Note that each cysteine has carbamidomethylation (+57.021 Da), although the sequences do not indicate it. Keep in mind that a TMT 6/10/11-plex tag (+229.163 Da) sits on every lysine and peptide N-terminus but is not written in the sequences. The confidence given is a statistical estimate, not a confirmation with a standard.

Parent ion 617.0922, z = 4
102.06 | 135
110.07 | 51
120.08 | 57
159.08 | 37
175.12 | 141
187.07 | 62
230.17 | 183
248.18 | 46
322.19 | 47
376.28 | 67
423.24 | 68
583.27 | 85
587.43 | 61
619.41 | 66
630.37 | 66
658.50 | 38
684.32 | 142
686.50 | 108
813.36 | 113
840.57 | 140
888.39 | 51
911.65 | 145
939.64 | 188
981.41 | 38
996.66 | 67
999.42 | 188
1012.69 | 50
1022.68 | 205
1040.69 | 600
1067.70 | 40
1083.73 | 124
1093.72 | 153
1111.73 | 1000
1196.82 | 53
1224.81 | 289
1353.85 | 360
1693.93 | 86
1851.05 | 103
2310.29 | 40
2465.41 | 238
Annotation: 175.12 y1 +R, 322.19 y2 +F, 423.24 y3 +T, 583.27 y4 +C, 684.32 y5 +T, 813.36 y6 +E, 999.42 y8 +GE, 587.43 b1 +K, 686.50 b2 +V, 840.57 b4 +PG, 939.64 b5 +V, 1040.69 b6 +T, 1111.73 b7 +A, 1224.81 b8 +I, 1353.85 b9 +E, 981.41 y8-H2O, 1022.68 b6-H2O, 1093.72 b7-H2O, 658.50 a2, 911.65 a5, 1012.69 a6, 1083.73 a7, 1196.82 a8, 159.08 internal-GE-CO, 187.07 internal-GE, 102.06 imm(E), 120.08 imm(F), 230.17 cleaved tag
Best hit: KVPGVTAIELGEETCTFR
Estimated confidence: very high
Mods: only the fixed ones; Monoisotopic mass: 2464.3401 Da; Precursor error: -0.2 ppm; Explained intensity: 84%; Backbone bonds with an ion: 15 of 17; Organism: Homo sapiens; Neutral mass: 2464.340 Da; Residues the ladder does not order: P3-G4, G11-E12

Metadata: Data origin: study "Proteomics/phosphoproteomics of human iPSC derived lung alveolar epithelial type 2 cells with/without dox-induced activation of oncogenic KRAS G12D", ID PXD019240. Sample from Homo sapiens. Sample conditions: strain: iPSC line with NKX2-1 GFP and SFTPC tdTomato reporters; material: iPSC-derived alveolar epithelial type 2 cells; genotype: doxycycline-inducible KRAS G12D in AAVS1; extract: whole proteome; tmt mix: doxycycline vs vehicle. The digest was prepared with trypsin. Recorded on Q Exactive HF-X. Fragments with a clear isotope pattern were recalculated as singly charged ions.